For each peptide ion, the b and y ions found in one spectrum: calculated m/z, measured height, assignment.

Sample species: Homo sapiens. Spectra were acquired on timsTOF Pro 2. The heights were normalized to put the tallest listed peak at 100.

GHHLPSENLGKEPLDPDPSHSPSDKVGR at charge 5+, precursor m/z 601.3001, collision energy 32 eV
379.683:100.00 b7^2
423.227:45.36 y8^2
445.231:36.62 b4
583.799:55.18 y11^2
629.315:53.03 b6
758.416:31.15 y7
845.448:20.76 y8
982.506:44.80 y9
1066.043:4.92 y20^2

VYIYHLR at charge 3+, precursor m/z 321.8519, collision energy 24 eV
213.135:38.43 y3^2
288.203:43.92 y2
294.666:49.02 y4^2
351.208:53.71 y5^2
425.262:100.00 y3
588.325:76.07 y4
701.409:78.03 y5

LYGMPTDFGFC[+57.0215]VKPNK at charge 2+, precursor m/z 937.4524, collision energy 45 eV
261.156:21.83 y2
277.155:44.68 b2
334.176:89.84 b3
358.208:100.00 y3
465.217:62.94 b4
486.303:53.81 y4
562.269:26.90 b5
585.372:50.78 y5
663.317:29.96 b6
745.403:32.50 y6
778.344:5.58 b7
892.471:27.93 y7
925.412:30.96 b8
949.492:59.38 y8
1096.561:24.37 y9
1129.502:23.85 b10
1211.588:33.50 y10
1312.635:29.96 y11
1409.688:29.96 y12
1516.696:27.42 b13
1540.729:24.37 y13
1597.750:12.70 y14

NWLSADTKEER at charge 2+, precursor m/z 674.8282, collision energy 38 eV
301.130:43.12 b2
304.162:65.62 y2
414.214:5.62 b3
433.204:39.99 y3
501.246:44.38 b4
561.299:44.38 y4
662.347:70.02 y5
777.374:55.62 y6
848.411:70.02 y7
935.443:100.00 y8
1048.527:56.88 y9

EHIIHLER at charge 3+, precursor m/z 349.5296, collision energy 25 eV
267.109:54.44 b2
277.656:100.00 y4^2
304.162:67.33 y2
417.246:90.48 y3
493.277:61.23 b4
554.305:75.49 y4
667.389:91.85 y5
780.473:50.34 y6

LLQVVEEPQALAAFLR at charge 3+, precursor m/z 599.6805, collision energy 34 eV
218.139:18.76 y3^2
288.203:15.23 y2
355.234:20.53 b3
435.271:25.17 y3
454.302:16.11 b4
493.793:86.96 y9^2
506.309:18.32 y4
553.371:28.69 b5
577.346:76.37 y5
672.370:20.75 y12^2
682.413:17.22 b6
690.430:100.00 y6
761.467:41.06 y7
811.456:8.83 b7
889.525:7.95 y8
908.509:4.42 b8
986.578:20.53 y9
1036.567:10.82 b9
1107.604:15.45 b10
1115.621:12.59 y10
1244.663:24.06 y11
1343.732:12.81 y12

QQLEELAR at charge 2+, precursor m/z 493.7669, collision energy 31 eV
488.283:50.00 y4
617.325:48.44 y5
730.409:100.00 y6
812.415:60.94 b7
858.468:8.59 y7